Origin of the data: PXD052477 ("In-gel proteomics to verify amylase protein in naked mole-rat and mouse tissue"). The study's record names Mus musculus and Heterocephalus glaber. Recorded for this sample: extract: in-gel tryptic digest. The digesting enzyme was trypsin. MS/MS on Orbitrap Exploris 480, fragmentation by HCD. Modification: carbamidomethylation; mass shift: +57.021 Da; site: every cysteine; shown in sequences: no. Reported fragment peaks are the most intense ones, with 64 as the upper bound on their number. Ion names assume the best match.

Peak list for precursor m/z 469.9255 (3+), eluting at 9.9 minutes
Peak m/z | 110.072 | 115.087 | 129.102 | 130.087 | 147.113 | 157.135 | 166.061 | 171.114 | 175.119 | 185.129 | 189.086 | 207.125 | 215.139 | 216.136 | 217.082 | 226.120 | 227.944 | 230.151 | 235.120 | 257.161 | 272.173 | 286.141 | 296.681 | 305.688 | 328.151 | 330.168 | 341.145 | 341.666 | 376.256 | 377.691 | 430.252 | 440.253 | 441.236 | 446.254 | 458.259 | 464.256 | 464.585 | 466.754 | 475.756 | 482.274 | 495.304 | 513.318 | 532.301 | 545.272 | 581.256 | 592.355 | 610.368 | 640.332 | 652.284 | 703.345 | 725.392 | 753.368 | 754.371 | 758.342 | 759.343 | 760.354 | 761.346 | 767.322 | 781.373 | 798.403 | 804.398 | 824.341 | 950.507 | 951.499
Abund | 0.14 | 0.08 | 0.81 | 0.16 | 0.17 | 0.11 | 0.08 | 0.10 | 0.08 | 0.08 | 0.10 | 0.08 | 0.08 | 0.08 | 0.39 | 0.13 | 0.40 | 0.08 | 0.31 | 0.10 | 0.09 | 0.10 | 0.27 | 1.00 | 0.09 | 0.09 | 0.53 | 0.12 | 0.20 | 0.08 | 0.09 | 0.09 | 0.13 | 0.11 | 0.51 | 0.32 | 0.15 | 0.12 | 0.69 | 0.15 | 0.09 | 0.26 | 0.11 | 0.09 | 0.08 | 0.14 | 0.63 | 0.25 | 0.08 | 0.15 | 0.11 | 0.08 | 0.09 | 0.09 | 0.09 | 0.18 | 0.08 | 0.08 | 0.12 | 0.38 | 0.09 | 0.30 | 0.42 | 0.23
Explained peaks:
H immonium	110.072
y_1-H2O	129.102
y_1-NH3	130.087
y_1	147.113
internal SE-CO	189.086
internal PH-CO	207.125
b_2	216.136
internal SE	217.082
internal PQ	226.120
internal TK	230.151
internal PH	235.120
y_4^2	257.161
y_5-H2O^2	296.681
y_5^2	305.688
b_3-NH3	328.151
internal SEL	330.168
internal PQD	341.145
y_3	376.256
b_4-H2O	440.253
b_4-NH3	441.236
b_4	458.259
precursor-NH3^3	464.256
y_8-H2O^2	466.754
y_8^2	475.756
y_4-H2O	495.304
y_4	513.318
y_9^2	532.301
y_5-H2O	592.355
y_5	610.368
y_11^2	640.332
y_6	725.392
b_7-NH3	781.373
b_7	798.403
y_8	950.507
Best match: KSELPQDPHTKK (prob. 0.99)
Mass error: +2.1 ppm | Explained intensity: 72% | Backbone bonds with an ion: 9 of 11 | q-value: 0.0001 | Neutral mass: 1406.755 Da | Order not shown by the fragments: P5-Q6, T10-K11